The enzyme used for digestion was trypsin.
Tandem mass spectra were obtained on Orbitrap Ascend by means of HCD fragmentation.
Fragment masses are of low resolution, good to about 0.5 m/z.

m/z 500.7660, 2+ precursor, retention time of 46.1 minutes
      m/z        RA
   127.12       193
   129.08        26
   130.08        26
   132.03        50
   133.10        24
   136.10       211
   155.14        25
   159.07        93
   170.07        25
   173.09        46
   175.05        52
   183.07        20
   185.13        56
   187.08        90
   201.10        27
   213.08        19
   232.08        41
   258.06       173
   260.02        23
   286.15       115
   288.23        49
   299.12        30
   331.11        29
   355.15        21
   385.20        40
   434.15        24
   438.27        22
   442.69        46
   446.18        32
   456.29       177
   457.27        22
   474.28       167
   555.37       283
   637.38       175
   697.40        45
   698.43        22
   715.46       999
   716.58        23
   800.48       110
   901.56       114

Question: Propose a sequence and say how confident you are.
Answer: VWC(cam)VASLR(+10) (prob. 99%)

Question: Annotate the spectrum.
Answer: {"715.46": "y6", "555.37": "y5", "456.29": "y4", "258.06": "a2", "286.15": "b2", "901.56": "y7", "159.07": "imm. W", "185.13": "y1", "697.40": "y6-18", "385.20": "y3", "446.18": "b3", "716.58": "y6 isotope", "457.27": "y4 isotope", "438.27": "y4-18"}